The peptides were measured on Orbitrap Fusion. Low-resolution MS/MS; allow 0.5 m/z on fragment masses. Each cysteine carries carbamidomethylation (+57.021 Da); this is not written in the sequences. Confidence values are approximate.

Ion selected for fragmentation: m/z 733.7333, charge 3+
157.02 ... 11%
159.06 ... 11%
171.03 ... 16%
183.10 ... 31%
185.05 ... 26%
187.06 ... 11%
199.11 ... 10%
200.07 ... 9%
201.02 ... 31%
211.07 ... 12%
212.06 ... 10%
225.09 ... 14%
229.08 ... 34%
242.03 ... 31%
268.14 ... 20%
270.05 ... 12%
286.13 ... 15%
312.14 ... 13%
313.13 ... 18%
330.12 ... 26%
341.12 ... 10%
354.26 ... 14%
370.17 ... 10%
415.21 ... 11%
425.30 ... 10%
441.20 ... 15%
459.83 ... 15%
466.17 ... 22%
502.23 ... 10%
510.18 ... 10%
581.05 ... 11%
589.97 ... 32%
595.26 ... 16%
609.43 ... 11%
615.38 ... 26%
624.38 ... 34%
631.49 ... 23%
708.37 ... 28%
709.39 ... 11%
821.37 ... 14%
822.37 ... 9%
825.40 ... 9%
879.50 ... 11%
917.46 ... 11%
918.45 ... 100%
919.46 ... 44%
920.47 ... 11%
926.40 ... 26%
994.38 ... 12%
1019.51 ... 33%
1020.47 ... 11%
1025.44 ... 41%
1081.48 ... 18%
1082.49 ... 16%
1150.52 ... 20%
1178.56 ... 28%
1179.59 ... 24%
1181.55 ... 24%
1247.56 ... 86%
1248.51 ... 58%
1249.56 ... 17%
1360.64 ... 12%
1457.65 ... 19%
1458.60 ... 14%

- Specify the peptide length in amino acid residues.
  A total of 20 residues.

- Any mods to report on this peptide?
  The answer is yes: a heavy SILAC label on R20.

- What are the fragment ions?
  185.05 y1; 225.09 b2-NH3; 242.03 b2; 370.17 b3; 441.20 b4; 459.83 y8++; 466.17 y4; 595.26 y5; 615.38 y11-H2O++; 624.38 y11++; 708.37 y6; 709.39 y6 M+1; 821.37 y7; 918.45 y8; 919.46 y8 M+1; 1019.51 y9; 1020.47 y9 M+1; 1150.52 y10; 1247.56 y11; 1248.51 y11 M+1; 1360.64 y12; 1457.65 y13; 1458.60 y13 M+1

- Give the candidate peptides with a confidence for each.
  IQQALTSPLPMTPILEGSHR(+10) 99%

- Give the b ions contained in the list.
  b2, b3 and b4.

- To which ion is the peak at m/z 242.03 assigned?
  The peak at m/z 242.03 belongs to b2, i.e. the first 2 residues (IQ), charge 1+.